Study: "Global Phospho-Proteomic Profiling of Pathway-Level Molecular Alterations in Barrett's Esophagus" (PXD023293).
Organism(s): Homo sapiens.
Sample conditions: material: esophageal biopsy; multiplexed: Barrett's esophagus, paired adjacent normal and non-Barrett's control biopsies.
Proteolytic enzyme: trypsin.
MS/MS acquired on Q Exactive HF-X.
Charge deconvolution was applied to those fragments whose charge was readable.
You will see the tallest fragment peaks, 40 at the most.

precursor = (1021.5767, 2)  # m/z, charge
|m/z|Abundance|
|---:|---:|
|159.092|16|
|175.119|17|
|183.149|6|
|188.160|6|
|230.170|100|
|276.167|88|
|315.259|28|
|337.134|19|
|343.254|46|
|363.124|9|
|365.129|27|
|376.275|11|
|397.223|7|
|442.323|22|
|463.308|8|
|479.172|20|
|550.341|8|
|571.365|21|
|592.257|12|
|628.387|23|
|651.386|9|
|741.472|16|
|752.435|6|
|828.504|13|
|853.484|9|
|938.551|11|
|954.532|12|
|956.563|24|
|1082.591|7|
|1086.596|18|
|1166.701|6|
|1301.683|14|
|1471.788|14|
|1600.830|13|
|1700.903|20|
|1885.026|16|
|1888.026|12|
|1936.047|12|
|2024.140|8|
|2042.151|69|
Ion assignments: intact tag = 230.170, y2 = 276.167, precursor = 2042.151, b1 = 343.254, a1 = 315.259, b7 = 956.563, b4 = 628.387, b2 = 442.323, b3 = 571.365, y9 = 1086.596, y1 = 175.119, b5 = 741.472, imm. W = 159.092, y13 = 1471.788, y11 = 1301.683, y14 = 1600.830, b6 = 828.504, b7-H2O = 938.551, int. PIW = 397.223, b9 = 1166.701
Candidates, best first:
* [TMT6plex]-IVEGISQPIWLVSDTR - 0.99
Chemical formula: C90[13C]4H153N22[15N]O27 | Monoisotopic mass: 2041.1411 Da | Matched intensity: 71% | Bond coverage: 10 of 15 | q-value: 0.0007 | Protein match: Phosphomevalonate kinase (PMVK, Q15126) | Taxon: Homo sapiens | Neutral mass: 2041.139 Da